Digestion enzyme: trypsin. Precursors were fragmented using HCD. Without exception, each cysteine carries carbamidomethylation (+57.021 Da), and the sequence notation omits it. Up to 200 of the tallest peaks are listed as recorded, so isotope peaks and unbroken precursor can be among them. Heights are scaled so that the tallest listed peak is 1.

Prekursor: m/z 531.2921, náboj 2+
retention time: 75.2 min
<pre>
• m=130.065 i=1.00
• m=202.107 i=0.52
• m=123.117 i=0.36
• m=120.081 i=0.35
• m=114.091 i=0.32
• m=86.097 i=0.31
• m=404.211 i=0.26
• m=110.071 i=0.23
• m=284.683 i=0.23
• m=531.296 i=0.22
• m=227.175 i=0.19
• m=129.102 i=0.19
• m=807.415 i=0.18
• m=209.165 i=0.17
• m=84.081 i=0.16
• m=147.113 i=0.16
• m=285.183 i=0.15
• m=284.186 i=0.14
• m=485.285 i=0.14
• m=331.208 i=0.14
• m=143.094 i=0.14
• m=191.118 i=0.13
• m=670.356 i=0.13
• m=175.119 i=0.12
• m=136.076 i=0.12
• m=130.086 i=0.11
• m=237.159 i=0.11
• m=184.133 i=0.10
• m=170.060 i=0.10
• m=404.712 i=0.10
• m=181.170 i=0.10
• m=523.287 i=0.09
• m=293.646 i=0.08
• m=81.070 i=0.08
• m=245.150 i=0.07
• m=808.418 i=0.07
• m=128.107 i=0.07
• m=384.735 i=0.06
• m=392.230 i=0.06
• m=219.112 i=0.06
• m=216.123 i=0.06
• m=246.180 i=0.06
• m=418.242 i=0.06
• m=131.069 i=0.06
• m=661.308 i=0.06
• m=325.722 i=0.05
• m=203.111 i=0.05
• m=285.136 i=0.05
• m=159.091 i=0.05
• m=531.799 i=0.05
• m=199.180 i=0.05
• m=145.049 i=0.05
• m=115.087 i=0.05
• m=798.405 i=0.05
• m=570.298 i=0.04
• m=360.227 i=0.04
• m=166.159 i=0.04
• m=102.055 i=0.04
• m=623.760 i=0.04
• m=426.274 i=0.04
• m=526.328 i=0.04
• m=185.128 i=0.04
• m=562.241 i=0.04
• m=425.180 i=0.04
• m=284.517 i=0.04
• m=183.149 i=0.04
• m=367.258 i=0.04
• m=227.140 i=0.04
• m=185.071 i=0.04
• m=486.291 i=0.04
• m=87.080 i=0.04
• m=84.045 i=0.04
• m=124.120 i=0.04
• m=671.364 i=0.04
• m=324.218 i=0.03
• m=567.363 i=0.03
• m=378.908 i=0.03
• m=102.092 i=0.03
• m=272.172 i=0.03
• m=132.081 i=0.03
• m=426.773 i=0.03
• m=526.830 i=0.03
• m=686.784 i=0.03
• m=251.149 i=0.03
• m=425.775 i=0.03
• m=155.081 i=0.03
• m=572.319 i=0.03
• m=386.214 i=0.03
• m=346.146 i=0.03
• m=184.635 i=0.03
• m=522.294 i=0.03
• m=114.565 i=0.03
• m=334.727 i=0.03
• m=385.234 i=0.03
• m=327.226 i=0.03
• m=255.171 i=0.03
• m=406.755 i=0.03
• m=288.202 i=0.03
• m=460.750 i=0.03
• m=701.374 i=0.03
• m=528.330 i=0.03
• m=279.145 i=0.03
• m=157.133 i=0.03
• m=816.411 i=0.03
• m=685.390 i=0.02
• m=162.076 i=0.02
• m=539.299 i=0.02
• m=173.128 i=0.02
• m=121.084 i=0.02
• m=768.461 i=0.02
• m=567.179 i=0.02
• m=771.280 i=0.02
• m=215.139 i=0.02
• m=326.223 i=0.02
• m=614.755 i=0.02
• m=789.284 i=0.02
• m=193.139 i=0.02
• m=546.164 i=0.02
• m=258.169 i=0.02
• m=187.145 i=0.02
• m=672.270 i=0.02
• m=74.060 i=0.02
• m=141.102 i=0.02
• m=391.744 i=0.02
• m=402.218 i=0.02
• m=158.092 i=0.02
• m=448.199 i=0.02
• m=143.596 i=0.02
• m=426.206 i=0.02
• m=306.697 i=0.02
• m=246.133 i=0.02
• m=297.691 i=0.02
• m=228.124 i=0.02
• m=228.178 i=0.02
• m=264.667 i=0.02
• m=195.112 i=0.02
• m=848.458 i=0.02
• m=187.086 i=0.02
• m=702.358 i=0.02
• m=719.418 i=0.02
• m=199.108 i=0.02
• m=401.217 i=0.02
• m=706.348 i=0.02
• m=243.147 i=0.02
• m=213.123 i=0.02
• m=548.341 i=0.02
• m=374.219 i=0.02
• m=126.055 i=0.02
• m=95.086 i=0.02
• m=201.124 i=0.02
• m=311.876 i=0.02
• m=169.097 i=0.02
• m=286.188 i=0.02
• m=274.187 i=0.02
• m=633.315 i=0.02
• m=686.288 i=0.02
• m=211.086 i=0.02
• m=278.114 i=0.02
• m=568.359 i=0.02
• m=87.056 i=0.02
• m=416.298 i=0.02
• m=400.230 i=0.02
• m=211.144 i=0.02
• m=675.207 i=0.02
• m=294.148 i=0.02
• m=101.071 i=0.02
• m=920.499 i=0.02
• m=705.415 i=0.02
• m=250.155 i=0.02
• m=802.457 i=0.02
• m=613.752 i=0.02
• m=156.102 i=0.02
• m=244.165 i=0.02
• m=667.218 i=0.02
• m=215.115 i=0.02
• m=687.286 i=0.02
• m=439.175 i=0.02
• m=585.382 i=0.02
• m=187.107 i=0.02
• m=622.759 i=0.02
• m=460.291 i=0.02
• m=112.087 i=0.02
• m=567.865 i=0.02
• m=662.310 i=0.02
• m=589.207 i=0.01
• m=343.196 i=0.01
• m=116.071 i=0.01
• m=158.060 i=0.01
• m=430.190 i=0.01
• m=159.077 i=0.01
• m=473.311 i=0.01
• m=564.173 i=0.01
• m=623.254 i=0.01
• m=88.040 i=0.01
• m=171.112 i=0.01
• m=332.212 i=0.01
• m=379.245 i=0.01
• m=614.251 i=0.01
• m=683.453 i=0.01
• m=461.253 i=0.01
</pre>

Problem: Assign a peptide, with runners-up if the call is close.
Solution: (ac)-VLHFYNVK (confidence 0.85) or anything else (confidence 0.15)

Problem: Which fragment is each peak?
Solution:
K-NH3 immonium 84.081
L/I immonium 86.097
N immonium 87.056
H immonium 110.071
a1 114.091
F immonium 120.081
F immonium 13C 121.084
y1-H2O 129.102
y1-NH3 130.086
Y immonium 136.076
y1 147.113
a2 227.175
a2 13C 228.178
b2-H2O 237.159
y2 246.180
b2 255.171
y3-NH3 343.196
y3 360.227
b3-H2O 374.219
b3 392.230
y6++ 404.211
y6++ 13C 404.712
FYN internal 425.180
HFY internal 448.199
y7++ 460.750
y7++ 13C 461.253
precursor-H2O++ 522.294
y4 523.287
precursor++ 531.296
precursor++ 13C 531.799
b4 539.299
HFYN internal 562.241
y5 670.356
y5 13C 671.364
b5 702.358
y6 807.415
y6 13C 808.418
b6 816.411
y7 920.499

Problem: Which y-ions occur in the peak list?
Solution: y1, y2, y3, y4, y5, y6 and y7.

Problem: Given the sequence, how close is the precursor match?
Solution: Error in ppm: -0.9 (calculated m/z 531.2926).